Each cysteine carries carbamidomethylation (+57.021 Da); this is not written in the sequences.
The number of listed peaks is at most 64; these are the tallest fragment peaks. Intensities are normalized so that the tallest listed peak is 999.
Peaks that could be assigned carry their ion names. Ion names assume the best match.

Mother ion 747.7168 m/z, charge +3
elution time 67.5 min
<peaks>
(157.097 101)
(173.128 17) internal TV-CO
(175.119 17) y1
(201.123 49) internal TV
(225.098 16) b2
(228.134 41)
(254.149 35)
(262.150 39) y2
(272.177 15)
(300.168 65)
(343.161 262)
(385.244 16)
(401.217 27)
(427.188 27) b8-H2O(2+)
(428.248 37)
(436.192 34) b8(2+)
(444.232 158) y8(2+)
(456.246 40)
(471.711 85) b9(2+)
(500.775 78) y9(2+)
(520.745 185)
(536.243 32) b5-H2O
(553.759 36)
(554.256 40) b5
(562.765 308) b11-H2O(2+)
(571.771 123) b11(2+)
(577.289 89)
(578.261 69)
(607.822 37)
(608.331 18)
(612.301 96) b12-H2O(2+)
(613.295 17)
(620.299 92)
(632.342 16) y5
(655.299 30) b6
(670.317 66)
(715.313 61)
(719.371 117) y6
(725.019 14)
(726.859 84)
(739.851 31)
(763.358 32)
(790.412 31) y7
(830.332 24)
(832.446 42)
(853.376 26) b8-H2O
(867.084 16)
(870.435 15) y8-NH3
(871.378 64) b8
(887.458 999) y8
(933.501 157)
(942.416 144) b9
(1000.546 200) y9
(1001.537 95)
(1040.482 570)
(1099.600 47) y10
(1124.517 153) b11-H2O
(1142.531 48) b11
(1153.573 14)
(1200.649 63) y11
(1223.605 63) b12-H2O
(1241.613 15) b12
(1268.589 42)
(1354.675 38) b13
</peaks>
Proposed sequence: SHETVTSEAVTVLPASQLESR
Probability: 0.99
Other contenders: none found
PTMs: none | Elemental formula: C94H157N27O36 | Theoretical neutral mass: 2240.1285 Da | Precursor mass error: +0.1 ppm | Explained intensity: 57% | Protein: Zinc finger protein 280B (ZNF280B, Q86YH2) | Position in protein: 90-110 | Protein's organism: Homo sapiens | Neutral mass: 2240.129 Da | Stretches of unproven order: S1-H2, E3-V5, S7-E8, Q17-E19

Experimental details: The sample material stems from Homo sapiens. Sample details: strain: U2OS; treatment: hydroxyurea; time: 24 h; extract: His10-SUMO-2 conjugate purification (denaturing). Protein cleavage by trypsin. MS/MS fragmentation: HCD.